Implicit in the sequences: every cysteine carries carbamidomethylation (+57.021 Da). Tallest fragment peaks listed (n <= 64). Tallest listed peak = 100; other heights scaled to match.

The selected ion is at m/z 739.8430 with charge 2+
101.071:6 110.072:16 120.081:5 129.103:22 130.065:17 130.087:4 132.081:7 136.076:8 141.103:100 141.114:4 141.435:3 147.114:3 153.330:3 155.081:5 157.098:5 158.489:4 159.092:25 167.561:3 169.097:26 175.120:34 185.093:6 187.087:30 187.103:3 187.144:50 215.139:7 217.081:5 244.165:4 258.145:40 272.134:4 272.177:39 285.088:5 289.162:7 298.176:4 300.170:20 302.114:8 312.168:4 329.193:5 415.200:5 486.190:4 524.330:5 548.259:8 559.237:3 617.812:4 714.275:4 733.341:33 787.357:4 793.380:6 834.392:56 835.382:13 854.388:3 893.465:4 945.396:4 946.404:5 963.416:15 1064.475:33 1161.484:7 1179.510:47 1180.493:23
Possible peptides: {"LWDTETGQCVNR": 0.90}
Modified residues: only the fixed ones; Calculated mass: 1477.6620 Da; Mass error: +6.4 ppm; Backbone bonds with an ion: 8 of 11; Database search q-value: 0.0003; Protein's organism: Neurospora crassa; Observed mass: 1477.671 Da
Labelled peaks:
101.071 6 immonium Q
110.072 16 n/a
120.081 5 n/a
129.103 22 n/a
130.065 17 n/a
130.087 4 n/a
132.081 7 n/a
136.076 8 n/a
141.103 100 n/a
141.114 4 n/a
141.435 3 n/a
147.114 3 n/a
153.330 3 n/a
155.081 5 n/a
157.098 5 n/a
158.489 4 n/a
159.092 25 immonium W
167.561 3 n/a
169.097 26 n/a
175.120 34 y1
185.093 6 n/a
187.087 30 n/a
187.103 3 n/a
187.144 50 n/a
215.139 7 n/a
217.081 5 int. DT
244.165 4 n/a
258.145 40 n/a
272.134 4 y2-NH3
272.177 39 a2
285.088 5 n/a
289.162 7 y2
298.176 4 n/a
300.170 20 b2
302.114 8 int. WD
312.168 4 n/a
329.193 5 n/a
415.200 5 b3
486.190 4 n/a
524.330 5 n/a
548.259 8 y4
559.237 3 n/a
617.812 4 n/a
714.275 4 n/a
733.341 33 y6
787.357 4 n/a
793.380 6 n/a
834.392 56 y7
835.382 13 n/a
854.388 3 n/a
893.465 4 n/a
945.396 4 n/a
946.404 5 y8-NH3
963.416 15 y8
1064.475 33 y9
1161.484 7 y10-H2O
1179.510 47 y10
1180.493 23 n/a

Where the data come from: Derived from Neurospora crassa. Sample details: strain: FGSC 2489; genotype: wild type; medium: Vogel's salts, pre-grown on 2% sucrose; treatment: D-xylose; dose: 2 mM; time: 2 minute. Proteins were digested with trypsin. What were the spectra measured on? Q Exactive.